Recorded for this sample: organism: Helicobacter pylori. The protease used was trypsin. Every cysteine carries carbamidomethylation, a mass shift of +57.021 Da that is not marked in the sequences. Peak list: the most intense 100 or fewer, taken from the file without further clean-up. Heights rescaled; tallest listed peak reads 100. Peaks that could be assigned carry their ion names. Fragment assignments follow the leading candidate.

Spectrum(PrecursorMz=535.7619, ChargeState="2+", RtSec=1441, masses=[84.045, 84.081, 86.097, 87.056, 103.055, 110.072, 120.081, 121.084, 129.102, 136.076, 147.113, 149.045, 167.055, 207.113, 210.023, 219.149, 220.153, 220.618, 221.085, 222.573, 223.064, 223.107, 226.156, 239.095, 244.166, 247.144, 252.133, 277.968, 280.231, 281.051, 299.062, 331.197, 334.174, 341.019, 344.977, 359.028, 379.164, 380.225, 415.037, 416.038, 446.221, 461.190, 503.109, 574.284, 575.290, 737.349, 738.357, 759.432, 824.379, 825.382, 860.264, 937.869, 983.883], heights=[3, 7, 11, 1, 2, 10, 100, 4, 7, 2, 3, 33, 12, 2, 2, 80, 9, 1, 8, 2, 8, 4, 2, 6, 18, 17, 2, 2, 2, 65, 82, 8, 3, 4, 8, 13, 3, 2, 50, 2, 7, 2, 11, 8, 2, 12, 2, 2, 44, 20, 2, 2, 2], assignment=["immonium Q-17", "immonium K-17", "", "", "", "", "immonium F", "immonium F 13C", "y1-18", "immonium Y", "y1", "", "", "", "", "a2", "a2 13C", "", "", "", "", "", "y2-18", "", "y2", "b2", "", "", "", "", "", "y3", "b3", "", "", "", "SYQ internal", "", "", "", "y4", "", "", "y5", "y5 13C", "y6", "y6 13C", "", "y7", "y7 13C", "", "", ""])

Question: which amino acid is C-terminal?
K (lysine).

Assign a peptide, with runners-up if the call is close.
VFSYQDSPK 0.99

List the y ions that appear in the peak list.
y1, y2, y3, y4, y5, y6 and y7.

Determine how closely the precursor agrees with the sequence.
The theoretical m/z is 535.7613, which gives an error of +1.1 ppm.

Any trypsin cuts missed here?
No missed cleavages.